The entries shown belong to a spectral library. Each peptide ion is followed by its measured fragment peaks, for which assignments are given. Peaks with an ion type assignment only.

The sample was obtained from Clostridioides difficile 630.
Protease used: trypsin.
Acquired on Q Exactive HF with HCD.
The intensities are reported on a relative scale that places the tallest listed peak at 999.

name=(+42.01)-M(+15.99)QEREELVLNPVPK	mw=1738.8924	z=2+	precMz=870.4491
mz         int        Ion
================================
129.103    195        y1-H2O
130.087    43         y1-NH3
147.113    149        y1
185.165    63         internal LV-CO
213.160    132        internal LV
226.155    157        y2-H2O
228.135    221        internal LN
244.166    999        y2
311.172    39         internal NPV
440.286    110        y4
487.716    99         b7++
537.249    170        b8++
861.345    63         b6
910.424    49         b7-CH4SO
974.422    254        b7
1009.492   113        b8-CH4SO
1073.492   349        b8
1122.586   44         b9-CH4SO
1186.578   181        b9
1300.622   364        b10
1432.748   254        b12-CH4SO
1468.745   113        a12
1496.742   259        b12
ID confidence: 99%

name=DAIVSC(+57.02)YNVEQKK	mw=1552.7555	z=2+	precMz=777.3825
mz         int        Ion
================================
129.103    446        y1-H2O
136.076    602        Imm-Y
147.113    217        y1
159.077    218        a2
187.072    421        b2
187.107    108        internal VS
272.160    68         a3
300.156    893        b3
399.227    119        b4
514.293    74         y4-H2O
532.310    127        y4
578.277    128        y9++
627.814    271        y10++
631.383    108        y5
745.423    128        y6
908.491    336        y7
1068.524   275        y8
1155.543   999        y9
1254.623   574        y10
ID confidence: 99%

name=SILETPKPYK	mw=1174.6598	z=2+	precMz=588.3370
mz         int        Ion
================================
129.103    646        y1-H2O
130.086    122        y1-NH3
136.076    139        Imm-Y
147.113    162        y1
173.129    999        a2
201.124    395        b2
215.139    111        internal LE-CO
226.155    244        internal PK
243.135    136        internal LE
314.208    80         b3
327.201    44         internal TPK
358.212    144        y6-H2O++
407.230    302        y3
488.277    78         y8++
632.379    269        y5
733.424    189        y6
844.456    90         y7-H2O
862.474    189        y7
975.556    325        y8
ID confidence: 99%

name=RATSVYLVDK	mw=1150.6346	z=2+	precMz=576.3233
mz         int        Ion
================================
129.102    639        y1-H2O
130.086    443        y1-NH3
136.076    637        Imm-Y
147.113    588        y1
244.131    112        y2-H2O
245.115    89         y2-NH3
262.140    831        y2
339.684    77         b6++
361.209    268        y3
416.226    32         b4
474.296    43         y4
515.294    362        b5
567.815    46         precursor-NH3++
650.367    130        a6
661.332    45         b6-NH3
678.357    956        b6
763.445    456        a7
791.442    999        b7
862.516    537        a8
890.511    408        b8
988.511    32         b9-NH3
1005.537   512        b9
ID confidence: 99%

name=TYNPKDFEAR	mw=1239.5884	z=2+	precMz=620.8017
mz         int        Ion
================================
120.081    114        Imm-F
136.076    494        Imm-Y
175.119    185        y1
226.155    114        internal PK
237.124    999        a2
246.157    356        y2
250.119    52         internal YN-CO
265.118    328        b2
278.114    127        internal YN
431.725    275        y7++
480.233    96         y8-NH3++
488.749    153        y8++
522.267    219        y4
637.294    332        y5
765.389    167        y6
862.442    926        y7
959.459    161        y8-NH3
976.486    240        y8
ID confidence: 99%